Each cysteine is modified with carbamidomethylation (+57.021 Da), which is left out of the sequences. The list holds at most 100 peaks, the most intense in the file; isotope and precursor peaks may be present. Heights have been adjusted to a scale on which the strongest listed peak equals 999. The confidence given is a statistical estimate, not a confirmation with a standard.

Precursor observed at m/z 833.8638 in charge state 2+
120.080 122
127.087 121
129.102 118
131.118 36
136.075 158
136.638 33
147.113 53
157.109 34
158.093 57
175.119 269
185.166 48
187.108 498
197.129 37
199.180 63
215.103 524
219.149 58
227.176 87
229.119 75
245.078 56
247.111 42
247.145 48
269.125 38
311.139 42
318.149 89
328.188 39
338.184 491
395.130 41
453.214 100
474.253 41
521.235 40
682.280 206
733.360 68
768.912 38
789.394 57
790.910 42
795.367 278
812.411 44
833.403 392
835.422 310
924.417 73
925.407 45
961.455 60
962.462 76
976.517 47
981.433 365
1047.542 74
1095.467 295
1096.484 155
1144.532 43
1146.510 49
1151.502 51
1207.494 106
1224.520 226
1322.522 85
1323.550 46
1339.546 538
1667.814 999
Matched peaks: y1 at 175.119; y2 at 338.184; y3 at 453.214; y5 at 682.280; y6 at 795.367; y7 at 924.417; y8 at 981.433; y9 at 1095.467; y10 at 1224.520; y11 at 1339.546; b2 at 215.103; b3 at 328.188; y1-H2O at 157.109; y1-NH3 at 158.093; y10-NH3 at 1207.494; y11-NH3 at 1322.522; a2 at 187.108; int(ID) at 229.119; int(DE) at 245.078; immonium Y at 136.075
Suggested sequence: DVIDENGEINDDYR
ID confidence: near certain, 99%
Modified residues: none | Formula: C68H103N19O30 | Precursor error: +0.7 ppm | Matched intensity: 54% | Backbone bonds with an ion: 11 of 13 | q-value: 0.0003

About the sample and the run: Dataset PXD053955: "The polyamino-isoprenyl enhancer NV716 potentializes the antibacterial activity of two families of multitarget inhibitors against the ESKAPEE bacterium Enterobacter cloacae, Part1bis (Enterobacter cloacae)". Species of origin: Enterobacter cloacae. The sample: strain: ATCC 23355; material: cell lysate; extract: streptavidin enrichment of click-labelled proteins. Cleaved with trypsin. Acquired on Q Exactive Plus. Where isotope peaks gave a fragment's charge, it was converted to its singly charged m/z.